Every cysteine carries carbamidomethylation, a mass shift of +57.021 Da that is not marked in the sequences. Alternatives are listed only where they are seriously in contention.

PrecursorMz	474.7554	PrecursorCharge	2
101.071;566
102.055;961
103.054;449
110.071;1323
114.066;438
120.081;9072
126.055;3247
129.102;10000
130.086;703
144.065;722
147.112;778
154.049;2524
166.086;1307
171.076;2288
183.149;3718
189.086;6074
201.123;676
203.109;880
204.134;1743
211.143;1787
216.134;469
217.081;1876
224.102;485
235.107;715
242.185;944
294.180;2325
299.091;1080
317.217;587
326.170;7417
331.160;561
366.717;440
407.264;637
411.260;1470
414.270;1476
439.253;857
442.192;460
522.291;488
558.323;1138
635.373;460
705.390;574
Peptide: SEPLDIKF
Confidence in the match: 95%
Modifications: none
Calculated monoisotopic mass: 947.4964 Da
Mass error: -0.2 ppm
Cleavages seen: 6 of 7
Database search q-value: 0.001
From protein: Corticosteroid-binding globulin (Serpina6, P31211)
Location: 363-370
Precursor neutral mass: 947.496 Da
Order not shown by the fragments: S1-E2
Matched peaks:
101.071;566 ?
102.055;961 E immonium
103.054;449 ?
110.071;1323 ?
114.066;438 ?
120.081;9072 F immonium
126.055;3247 ?
129.102;10000 ?
130.086;703 ?
144.065;722 ?
147.112;778 ?
154.049;2524 ?
166.086;1307 y1
171.076;2288 ?
183.149;3718 ?
189.086;6074 a2
201.123;676 ?
203.109;880 ?
204.134;1743 ?
211.143;1787 ?
216.134;469 ?
217.081;1876 b2
224.102;485 ?
235.107;715 ?
242.185;944 ?
294.180;2325 y2
299.091;1080 ?
317.217;587 ?
326.170;7417 internal-PLD
331.160;561 ?
366.717;440 y6++
407.264;637 y3
411.260;1470 ?
414.270;1476 ?
439.253;857 internal-PLDI
442.192;460 ?
522.291;488 y4
558.323;1138 ?
635.373;460 y5
705.390;574 ?

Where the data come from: Biological source: Rattus norvegicus. Conditions of this sample: method: nanoLC-MS/MS, data-dependent acquisition, label-free. Cleavage enzyme: trypsin.